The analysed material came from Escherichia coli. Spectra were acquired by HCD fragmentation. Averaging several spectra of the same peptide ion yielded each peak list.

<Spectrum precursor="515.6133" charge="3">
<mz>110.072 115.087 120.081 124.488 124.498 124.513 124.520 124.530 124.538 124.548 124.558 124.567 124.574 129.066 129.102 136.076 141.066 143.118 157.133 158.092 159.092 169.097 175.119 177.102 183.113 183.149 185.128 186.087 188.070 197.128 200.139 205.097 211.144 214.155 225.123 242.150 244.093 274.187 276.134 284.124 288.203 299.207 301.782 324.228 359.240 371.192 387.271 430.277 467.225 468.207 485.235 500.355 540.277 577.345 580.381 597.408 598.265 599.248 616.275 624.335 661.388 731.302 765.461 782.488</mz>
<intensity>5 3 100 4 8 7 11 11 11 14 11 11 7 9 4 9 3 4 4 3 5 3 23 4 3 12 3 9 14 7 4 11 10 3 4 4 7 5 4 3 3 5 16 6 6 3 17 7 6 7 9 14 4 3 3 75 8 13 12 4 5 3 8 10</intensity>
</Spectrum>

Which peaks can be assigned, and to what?
175.12  y1
274.19  y2
387.27  y3
500.36  y4
597.41  y5
299.21  y5++
782.49  y7
242.15  b2
371.19  b3
485.24  b4
616.28  b5
158.09  y1-NH3
580.38  y5-NH3
765.46  y7-NH3
225.12  b2-NH3
467.23  b4-H2O
468.21  b4-NH3
598.27  b5-H2O
599.25  b5-NH3
214.16  a2
177.10  internal-FG-CO
183.15  internal-PL-CO
186.09  internal-GQ
205.10  internal-FG
211.14  internal-PL
244.09  internal-EN
324.23  internal-PLL
120.08  F immonium

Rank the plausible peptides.
QLENMFGQPLLVR
Match probability: 0.99
Runners-up: n/a

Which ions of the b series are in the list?
b2, b3, b4 and b5.